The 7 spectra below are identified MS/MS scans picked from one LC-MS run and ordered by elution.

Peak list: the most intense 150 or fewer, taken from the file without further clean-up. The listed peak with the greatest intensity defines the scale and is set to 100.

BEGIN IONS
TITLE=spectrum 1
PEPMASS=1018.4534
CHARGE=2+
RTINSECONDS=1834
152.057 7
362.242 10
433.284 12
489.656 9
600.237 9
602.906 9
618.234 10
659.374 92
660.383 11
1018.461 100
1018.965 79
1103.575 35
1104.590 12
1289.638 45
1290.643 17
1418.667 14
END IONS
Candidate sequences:
#1 AGSGSEEEGEGGQTTPEASKK (prob. 90%)
Formula: C80H130N24O38
Bond coverage: 6 of 20
Protein: Probable periplasmic serine endoprotease DegP-like (SPO1333, Q5LTS9)
Species: Ruegeria pomeroyi
Residues whose order the peaks leave open: A1-E7, G9-E10, G11-T15, P16-E17, S19-K21
Matched peaks:
* 362.242 = y3
* 433.284 = y4
* 600.237 = b7-H2O
* 618.234 = b7
* 659.374 = y6
* 660.383 = y6 isotope
* 1018.461 = precursor^2+
* 1018.965 = precursor^2+ isotope
* 1103.575 = y11
* 1289.638 = y13
* 1290.643 = y13 isotope
* 1418.667 = y14

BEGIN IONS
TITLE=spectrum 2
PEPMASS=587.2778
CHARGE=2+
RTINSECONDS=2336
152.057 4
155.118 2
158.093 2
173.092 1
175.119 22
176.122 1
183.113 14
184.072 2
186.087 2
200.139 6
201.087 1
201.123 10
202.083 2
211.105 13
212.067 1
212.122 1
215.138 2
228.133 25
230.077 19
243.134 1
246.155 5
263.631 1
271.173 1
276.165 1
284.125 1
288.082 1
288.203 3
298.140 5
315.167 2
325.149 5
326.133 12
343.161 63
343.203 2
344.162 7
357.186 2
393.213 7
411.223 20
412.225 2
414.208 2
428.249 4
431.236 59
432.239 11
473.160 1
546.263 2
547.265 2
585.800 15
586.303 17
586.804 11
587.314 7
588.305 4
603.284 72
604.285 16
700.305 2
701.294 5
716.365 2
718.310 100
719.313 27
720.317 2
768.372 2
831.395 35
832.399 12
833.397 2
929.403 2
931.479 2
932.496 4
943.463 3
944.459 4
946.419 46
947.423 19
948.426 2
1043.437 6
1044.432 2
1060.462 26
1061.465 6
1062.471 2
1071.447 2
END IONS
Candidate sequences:
#1 INDIDGDGQAR (prob. 99%)
Formula: C46H76N16O20
Bond coverage: 9 of 10
Protein: Type I secretion target repeat protein (SPO1626, Q5LSY8)
Species: Ruegeria pomeroyi
Residues whose order the peaks leave open: G8-Q9
Matched peaks:
* 158.093 = y1-NH3
* 175.119 = y1
* 176.122 = y1 isotope
* 186.087 = internal GQ
* 200.139 = a2
* 202.083 = internal ND-CO
* 211.105 = b2-NH3
* 228.133 = b2
* 230.077 = internal ND
* 246.155 = y2
* 288.082 = internal DGD
* 315.167 = a3
* 325.149 = b3-H2O
* 326.133 = b3-NH3
* 343.161 = b3
* 344.162 = b3 isotope
* 357.186 = y3-NH3
* 414.208 = y4-NH3
* 431.236 = y4
* 432.239 = y4 isotope
* 546.263 = y5
* 547.265 = y5 isotope
* 603.284 = y6
* 604.285 = y6 isotope
* 700.305 = y7-H2O
* 718.310 = y7
* 719.313 = y7 isotope
* 720.317 = y7 2nd isotope
* 831.395 = y8
* 832.399 = y8 isotope
* 833.397 = y8 2nd isotope
* 929.403 = y9-NH3
* 946.419 = y9
* 947.423 = y9 isotope
* 948.426 = y9 2nd isotope
* 1043.437 = y10-NH3
* 1044.432 = y10-NH3 isotope
* 1060.462 = y10
* 1061.465 = y10 isotope
* 1062.471 = y10 2nd isotope

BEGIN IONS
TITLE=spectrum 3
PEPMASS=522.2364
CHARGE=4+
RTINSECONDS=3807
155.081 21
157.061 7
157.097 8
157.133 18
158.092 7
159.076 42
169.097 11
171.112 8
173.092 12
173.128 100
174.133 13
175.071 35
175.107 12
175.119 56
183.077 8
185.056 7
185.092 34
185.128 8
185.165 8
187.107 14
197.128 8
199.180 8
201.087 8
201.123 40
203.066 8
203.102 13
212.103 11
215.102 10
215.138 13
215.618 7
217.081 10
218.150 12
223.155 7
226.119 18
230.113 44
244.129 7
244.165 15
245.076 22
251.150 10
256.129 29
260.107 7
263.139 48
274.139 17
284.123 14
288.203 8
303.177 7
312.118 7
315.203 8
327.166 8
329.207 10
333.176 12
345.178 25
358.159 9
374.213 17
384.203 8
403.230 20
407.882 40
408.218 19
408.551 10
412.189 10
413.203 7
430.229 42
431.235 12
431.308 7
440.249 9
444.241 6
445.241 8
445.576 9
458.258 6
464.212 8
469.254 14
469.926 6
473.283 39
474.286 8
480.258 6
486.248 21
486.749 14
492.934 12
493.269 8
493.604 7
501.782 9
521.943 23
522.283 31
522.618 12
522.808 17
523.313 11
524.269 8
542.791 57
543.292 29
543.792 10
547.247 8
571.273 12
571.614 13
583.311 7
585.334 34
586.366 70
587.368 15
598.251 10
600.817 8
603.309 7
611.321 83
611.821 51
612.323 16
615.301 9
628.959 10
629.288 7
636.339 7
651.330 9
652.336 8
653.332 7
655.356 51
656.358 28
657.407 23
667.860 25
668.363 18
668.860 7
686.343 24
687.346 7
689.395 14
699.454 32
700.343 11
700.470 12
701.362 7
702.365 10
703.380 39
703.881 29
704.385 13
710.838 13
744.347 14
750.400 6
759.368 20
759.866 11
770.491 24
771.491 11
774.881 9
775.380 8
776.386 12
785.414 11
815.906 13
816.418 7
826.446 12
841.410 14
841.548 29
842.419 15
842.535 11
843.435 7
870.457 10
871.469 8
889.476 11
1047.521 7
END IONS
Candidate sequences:
#1 DSGDYKDHVM(ox)HVANAPGEK (prob. 90%)
Formula: C87H132N26O32S
Bond coverage: 9 of 18
Protein: Branched-chain amino acid ABC transporter, periplasmic substrate-binding protein (SPO1939, Q5LS31)
Species: Ruegeria pomeroyi
Residues whose order the peaks leave open: D1-S2, G3-D4, D7-H11, N14-A15, G17-K19
Matched peaks:
* 175.071 = a2
* 185.056 = b2-H2O
* 203.066 = b2
* 215.618 = y4^2+
* 333.176 = y3
* 384.203 = y8-H2O^2+
* 413.203 = y4-NH3
* 430.229 = y4
* 431.235 = y4 isotope
* 571.273 = y15^3+
* 615.301 = y6
* 686.343 = y7
* 687.346 = y7 isotope
* 710.838 = y13^2+
* 774.881 = y14^2+
* 775.380 = y14^2+ isotope
* 785.414 = y8
Apparently also in the isolation window: TTAAIIVAAGR/2 at m/z 522.31, with y1 175.119, b2 203.102, b3 274.139, y3 303.177, b4 345.178, y4 374.213, b5 458.258, y5 473.283, y6 586.366, y7 699.454, y8 770.491

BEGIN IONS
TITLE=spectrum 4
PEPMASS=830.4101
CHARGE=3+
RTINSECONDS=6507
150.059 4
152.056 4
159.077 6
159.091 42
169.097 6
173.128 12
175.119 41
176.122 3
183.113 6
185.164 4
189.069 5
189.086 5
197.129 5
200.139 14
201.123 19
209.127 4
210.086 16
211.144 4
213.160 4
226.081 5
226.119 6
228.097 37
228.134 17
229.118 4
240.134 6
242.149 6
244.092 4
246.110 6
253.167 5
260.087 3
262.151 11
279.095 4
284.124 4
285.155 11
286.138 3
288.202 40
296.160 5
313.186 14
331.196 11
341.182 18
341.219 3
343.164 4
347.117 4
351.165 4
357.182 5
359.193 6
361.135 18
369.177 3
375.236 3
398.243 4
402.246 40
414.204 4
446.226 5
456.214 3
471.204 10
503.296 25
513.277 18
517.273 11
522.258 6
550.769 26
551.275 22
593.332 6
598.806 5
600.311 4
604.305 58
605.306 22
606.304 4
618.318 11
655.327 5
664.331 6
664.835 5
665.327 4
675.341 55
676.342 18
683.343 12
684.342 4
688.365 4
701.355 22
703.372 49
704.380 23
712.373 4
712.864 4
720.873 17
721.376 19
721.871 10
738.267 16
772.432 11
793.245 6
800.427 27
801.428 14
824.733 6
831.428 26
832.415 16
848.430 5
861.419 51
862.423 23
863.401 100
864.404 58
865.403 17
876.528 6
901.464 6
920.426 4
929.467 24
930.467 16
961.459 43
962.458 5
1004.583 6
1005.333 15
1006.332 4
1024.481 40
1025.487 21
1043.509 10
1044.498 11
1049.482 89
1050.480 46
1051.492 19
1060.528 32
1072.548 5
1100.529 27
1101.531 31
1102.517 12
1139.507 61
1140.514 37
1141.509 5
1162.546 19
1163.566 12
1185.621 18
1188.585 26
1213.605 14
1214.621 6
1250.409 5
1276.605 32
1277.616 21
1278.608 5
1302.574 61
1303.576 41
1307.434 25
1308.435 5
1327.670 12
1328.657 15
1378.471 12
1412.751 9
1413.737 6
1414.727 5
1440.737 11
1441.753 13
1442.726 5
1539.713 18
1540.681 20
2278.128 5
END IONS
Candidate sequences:
#1 IRQDSTVENGLNLWC(cam)VSDNLR (prob. 99%)
Formula: C104H169N33O36S
Bond coverage: 18 of 20
Protein: Aspartate-semialdehyde dehydrogenase (asd, Q5LM52)
Species: Ruegeria pomeroyi
Residues whose order the peaks leave open: R2-D4
Matched peaks:
* 159.091 = immonium W
* 173.128 = internal TV-CO
* 175.119 = y1
* 176.122 = y1 isotope
* 183.113 = internal TV-H2O
* 189.086 = internal ST
* 200.139 = internal LN-CO
* 201.123 = internal TV
* 228.134 = internal LN
* 229.118 = internal VE
* 244.092 = internal QD
* 253.167 = b2-NH3
* 285.155 = internal NGL
* 288.202 = y2
* 341.219 = internal LNL
* 347.117 = internal WC(cam)
* 402.246 = y3
* 513.277 = b4
* 517.273 = y4
* 522.258 = b9^2+
* 550.769 = b10^2+
* 551.275 = b10^2+ isotope
* 598.806 = b11-NH3^2+
* 600.311 = b5
* 604.305 = y5
* 605.306 = y5 isotope
* 606.304 = y5 2nd isotope
* 655.327 = b12-H2O^2+
* 664.331 = b12^2+
* 664.835 = b12^2+ isotope
* 683.343 = b6-H2O
* 684.342 = b6-H2O isotope
* 701.355 = b6
* 703.372 = y6
* 704.380 = y6 isotope
* 720.873 = b13^2+
* 721.376 = b13^2+ isotope
* 721.871 = b13^2+ 2nd isotope
* 772.432 = a7
* 800.427 = b7
* 801.428 = b7 isotope
* 824.733 = precursor-NH3^3+
* 863.401 = y7
* 864.404 = y7 isotope
* 865.403 = y7 2nd isotope
* 929.467 = b8
* 930.467 = b8 isotope
* 1043.509 = b9
* 1044.498 = b18^2+
* 1049.482 = y8
* 1050.480 = y8 isotope
* 1051.492 = y8 2nd isotope
* 1100.529 = b10
* 1101.531 = b10 isotope
* 1185.621 = a11
* 1188.585 = y20^2+
* 1213.605 = b11
* 1276.605 = y10
* 1277.616 = y10 isotope
* 1278.608 = y10 2nd isotope
* 1327.670 = b12
* 1412.751 = a13
* 1440.737 = b13

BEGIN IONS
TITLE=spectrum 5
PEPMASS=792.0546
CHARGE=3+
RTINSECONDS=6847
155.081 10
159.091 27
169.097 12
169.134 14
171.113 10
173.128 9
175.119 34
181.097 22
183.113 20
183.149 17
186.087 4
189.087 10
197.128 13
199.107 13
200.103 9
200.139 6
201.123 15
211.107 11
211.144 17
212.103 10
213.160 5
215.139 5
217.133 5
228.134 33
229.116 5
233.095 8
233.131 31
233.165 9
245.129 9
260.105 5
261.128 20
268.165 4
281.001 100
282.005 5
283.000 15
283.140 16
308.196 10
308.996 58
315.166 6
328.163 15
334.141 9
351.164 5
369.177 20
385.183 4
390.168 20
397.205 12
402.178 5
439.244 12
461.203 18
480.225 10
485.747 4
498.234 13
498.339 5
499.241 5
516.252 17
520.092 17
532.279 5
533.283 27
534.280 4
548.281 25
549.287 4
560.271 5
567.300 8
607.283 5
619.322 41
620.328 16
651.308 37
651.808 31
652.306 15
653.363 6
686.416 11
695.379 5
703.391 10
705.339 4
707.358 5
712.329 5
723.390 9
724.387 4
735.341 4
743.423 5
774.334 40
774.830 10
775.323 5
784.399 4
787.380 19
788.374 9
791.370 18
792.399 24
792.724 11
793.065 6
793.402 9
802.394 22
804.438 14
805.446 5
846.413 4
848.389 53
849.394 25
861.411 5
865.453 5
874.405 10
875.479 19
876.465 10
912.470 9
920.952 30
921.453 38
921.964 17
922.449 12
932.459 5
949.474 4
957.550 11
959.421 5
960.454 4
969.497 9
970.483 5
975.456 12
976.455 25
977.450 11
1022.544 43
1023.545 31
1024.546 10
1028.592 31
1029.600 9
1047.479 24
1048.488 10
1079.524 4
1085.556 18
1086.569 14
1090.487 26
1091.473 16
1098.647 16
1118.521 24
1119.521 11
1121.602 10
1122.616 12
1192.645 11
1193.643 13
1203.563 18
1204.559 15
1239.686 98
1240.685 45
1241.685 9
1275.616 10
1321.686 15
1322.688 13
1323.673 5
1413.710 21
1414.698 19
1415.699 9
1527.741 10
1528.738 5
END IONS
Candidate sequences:
#1 STPTFPPLMQGVAAQGGDAPFER (prob. 90%)
Formula: C105H160N28O33S
Bond coverage: 9 of 22
Protein: BPL/LPL catalytic domain-containing protein (SPO1804, Q5LSG4)
Species: Ruegeria pomeroyi
Residues whose order the peaks leave open: S1-T2, P3-F5, P6-V12, G16-D18, P20-E22
Matched peaks:
* 175.119 = y1
* 189.087 = b2
* 369.177 = b4-H2O
* 548.281 = y4
* 549.287 = y4 isotope
* 619.322 = y5
* 620.328 = y5 isotope
* 774.334 = y7-NH3
* 848.389 = y8
* 849.394 = y8 isotope
* 920.952 = y18^2+
* 921.453 = y18^2+ isotope
* 959.421 = y9-NH3
* 976.455 = y9
* 977.450 = y9 isotope
* 1047.479 = y10
* 1048.488 = y10 isotope
* 1118.521 = y11
* 1119.521 = y11 isotope

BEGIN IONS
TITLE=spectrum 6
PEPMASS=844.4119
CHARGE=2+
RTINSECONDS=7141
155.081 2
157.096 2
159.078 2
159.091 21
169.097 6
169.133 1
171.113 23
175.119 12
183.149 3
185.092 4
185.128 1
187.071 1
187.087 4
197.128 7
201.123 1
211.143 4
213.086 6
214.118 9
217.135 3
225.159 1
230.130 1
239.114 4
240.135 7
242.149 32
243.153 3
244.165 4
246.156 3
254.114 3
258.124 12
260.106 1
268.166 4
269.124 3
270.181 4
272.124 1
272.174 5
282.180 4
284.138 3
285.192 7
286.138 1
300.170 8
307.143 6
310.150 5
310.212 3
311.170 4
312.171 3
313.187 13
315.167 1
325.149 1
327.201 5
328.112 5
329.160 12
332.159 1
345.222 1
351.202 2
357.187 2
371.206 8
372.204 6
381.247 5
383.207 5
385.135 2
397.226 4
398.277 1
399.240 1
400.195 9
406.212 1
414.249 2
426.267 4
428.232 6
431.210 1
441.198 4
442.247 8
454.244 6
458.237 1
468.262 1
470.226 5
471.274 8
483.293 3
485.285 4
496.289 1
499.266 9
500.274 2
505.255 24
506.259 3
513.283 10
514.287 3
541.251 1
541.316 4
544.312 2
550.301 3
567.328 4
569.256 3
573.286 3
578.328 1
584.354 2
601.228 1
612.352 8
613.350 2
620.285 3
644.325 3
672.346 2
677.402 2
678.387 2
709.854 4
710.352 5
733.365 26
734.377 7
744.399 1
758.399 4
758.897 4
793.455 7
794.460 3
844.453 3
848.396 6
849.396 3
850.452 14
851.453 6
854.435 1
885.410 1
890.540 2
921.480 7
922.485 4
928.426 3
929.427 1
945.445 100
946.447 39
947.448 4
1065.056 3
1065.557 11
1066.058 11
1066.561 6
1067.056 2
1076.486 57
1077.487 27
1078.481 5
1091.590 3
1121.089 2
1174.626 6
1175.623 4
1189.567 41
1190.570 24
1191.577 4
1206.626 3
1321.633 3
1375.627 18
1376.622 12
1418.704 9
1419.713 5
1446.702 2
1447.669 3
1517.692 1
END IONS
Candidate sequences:
#1 VAAAWLMPDLDC(cam)VAR (prob. 90%)
Formula: C74H118N20O21S2
Bond coverage: 13 of 14
Protein: Glycolipid-binding domain-containing protein (SPO0134, Q5LWT3)
Species: Ruegeria pomeroyi
Residues whose order the peaks leave open: V1-A2
Matched peaks:
* 159.091 = immonium W
* 171.113 = b2
* 175.119 = y1
* 185.092 = internal PD-CO
* 213.086 = internal PD
* 214.118 = internal AAA
* 230.130 = internal AW-CO
* 242.149 = b3
* 243.153 = b3 isotope
* 246.156 = y2
* 258.124 = internal AW
* 260.106 = internal C(cam)V
* 272.174 = internal WL-CO
* 285.192 = a4
* 300.170 = internal WL
* 313.187 = b4
* 329.160 = internal AAW
* 345.222 = y3
* 371.206 = internal AWL
* 400.195 = internal AAAW
* 431.210 = internal WLM
* 441.198 = internal PDLD
* 442.247 = internal AAWL
* 471.274 = a5
* 499.266 = b5
* 500.274 = b5 isotope
* 505.255 = y4
* 506.259 = y4 isotope
* 584.354 = a6
* 601.228 = internal PDLDC(cam)
* 612.352 = b6
* 613.350 = b6 isotope
* 620.285 = y5
* 733.365 = y6
* 848.396 = y7
* 849.396 = y7 isotope
* 928.426 = y8-NH3
* 929.427 = y8-NH3 isotope
* 945.445 = y8
* 946.447 = y8 isotope
* 947.448 = y8 2nd isotope
* 1076.486 = y9
* 1077.487 = y9 isotope
* 1078.481 = y9 2nd isotope
* 1189.567 = y10
* 1190.570 = y10 isotope
* 1191.577 = y10 2nd isotope

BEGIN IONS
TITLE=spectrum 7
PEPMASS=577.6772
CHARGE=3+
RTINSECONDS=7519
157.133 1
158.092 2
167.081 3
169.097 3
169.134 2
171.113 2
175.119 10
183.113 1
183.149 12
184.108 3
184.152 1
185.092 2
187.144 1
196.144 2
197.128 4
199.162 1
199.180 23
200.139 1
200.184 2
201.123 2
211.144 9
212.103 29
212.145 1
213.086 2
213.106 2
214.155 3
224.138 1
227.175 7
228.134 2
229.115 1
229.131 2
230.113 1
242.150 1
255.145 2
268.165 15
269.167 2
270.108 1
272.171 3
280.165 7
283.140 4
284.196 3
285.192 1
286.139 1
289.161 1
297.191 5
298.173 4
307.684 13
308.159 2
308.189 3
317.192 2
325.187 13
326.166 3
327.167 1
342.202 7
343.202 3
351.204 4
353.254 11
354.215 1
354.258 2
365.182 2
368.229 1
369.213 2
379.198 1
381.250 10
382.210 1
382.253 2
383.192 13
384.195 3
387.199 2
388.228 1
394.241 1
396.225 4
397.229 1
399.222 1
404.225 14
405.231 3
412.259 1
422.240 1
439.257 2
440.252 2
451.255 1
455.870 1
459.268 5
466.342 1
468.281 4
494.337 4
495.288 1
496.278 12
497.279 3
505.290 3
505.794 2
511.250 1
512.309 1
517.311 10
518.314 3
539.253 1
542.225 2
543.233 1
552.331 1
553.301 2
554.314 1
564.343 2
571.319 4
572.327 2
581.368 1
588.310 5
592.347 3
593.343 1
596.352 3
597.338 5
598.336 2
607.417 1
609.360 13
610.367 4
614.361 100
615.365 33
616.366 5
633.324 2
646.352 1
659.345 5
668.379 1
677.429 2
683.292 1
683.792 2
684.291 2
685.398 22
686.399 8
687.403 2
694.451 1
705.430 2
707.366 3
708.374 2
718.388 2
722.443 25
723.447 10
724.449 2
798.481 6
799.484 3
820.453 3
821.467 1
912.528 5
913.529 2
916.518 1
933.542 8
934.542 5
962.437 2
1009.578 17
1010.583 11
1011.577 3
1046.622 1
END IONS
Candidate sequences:
#1 LIDPLGIPNIAPLSAAR (prob. 99%)
Formula: C79H135N21O22
Bond coverage: 13 of 16
Protein: Branched-chain amino acid ABC transporter, periplasmic substrate-binding protein (SPO1846, Q5LSC2)
Species: Ruegeria pomeroyi
Residues whose order the peaks leave open: L5-G6
Matched peaks:
* 158.092 = y1-NH3
* 169.097 = internal AP
* 171.113 = internal LG
* 175.119 = y1
* 183.113 = internal LS-H2O
* 183.149 = internal PL-CO
* 184.108 = internal PN-CO
* 184.152 = internal PL-CO isotope
* 185.092 = internal DP-CO
* 199.180 = a2
* 200.139 = internal NI-CO
* 200.184 = a2 isotope
* 201.123 = internal LS
* 211.144 = internal PL
* 212.103 = internal PN
* 212.145 = internal PL isotope
* 213.086 = internal DP
* 213.106 = internal PN isotope
* 227.175 = b2
* 228.134 = internal NI
* 229.131 = y2-NH3
* 230.113 = internal SAA
* 268.165 = internal PLG
* 269.167 = internal PLG isotope
* 280.165 = internal PLS-H2O
* 284.196 = internal LGI
* 298.173 = internal PLS
* 307.684 = y6^2+
* 308.189 = y6^2+ isotope
* 317.192 = y3
* 325.187 = internal IPN
* 342.202 = b3
* 343.202 = b3 isotope
* 369.213 = internal APLS
* 381.250 = internal PLGI
* 382.210 = internal GIPN
* 382.253 = internal PLGI isotope
* 383.192 = internal DPLG
* 384.195 = internal DPLG isotope
* 387.199 = y4-NH3
* 396.225 = internal PNIA
* 397.229 = internal PNIA isotope
* 404.225 = y4
* 405.231 = y4 isotope
* 439.257 = b4
* 440.252 = internal PLSAA
* 505.290 = y10^2+
* 505.794 = y10^2+ isotope
* 517.311 = y5
* 518.314 = y5 isotope
* 581.368 = a6
* 592.347 = internal PLGIPN
* 596.352 = y6-H2O
* 597.338 = y6-NH3
* 598.336 = y6-NH3 isotope
* 609.360 = b6
* 610.367 = b6 isotope
* 614.361 = y6
* 615.365 = y6 isotope
* 616.366 = y6 2nd isotope
* 685.398 = y7
* 686.399 = y7 isotope
* 687.403 = y7 2nd isotope
* 694.451 = a7
* 722.443 = b7
* 723.447 = b7 isotope
* 724.449 = b7 2nd isotope
* 798.481 = y8
* 799.484 = y8 isotope
* 912.528 = y9
* 913.529 = y9 isotope
* 916.518 = b9-NH3
* 933.542 = b9
* 934.542 = b9 isotope
* 1009.578 = y10
* 1010.583 = y10 isotope
* 1011.577 = y10 2nd isotope
* 1046.622 = b10
Apparently also in the isolation window: YAGLEVVDDLAEAVNR/3 at m/z 578.63, with y2 289.161, y3 388.228, y4 459.268, y5 588.310, b6 633.324, y6 659.345

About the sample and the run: The study's record names Alteromonas macleodii and Ruegeria pomeroyi DSS-3. Conditions of this sample: strain: DSS-3; material: cells; medium: acetate. Proteins were digested with trypsin. Measurements were performed with Orbitrap Fusion as the instrument.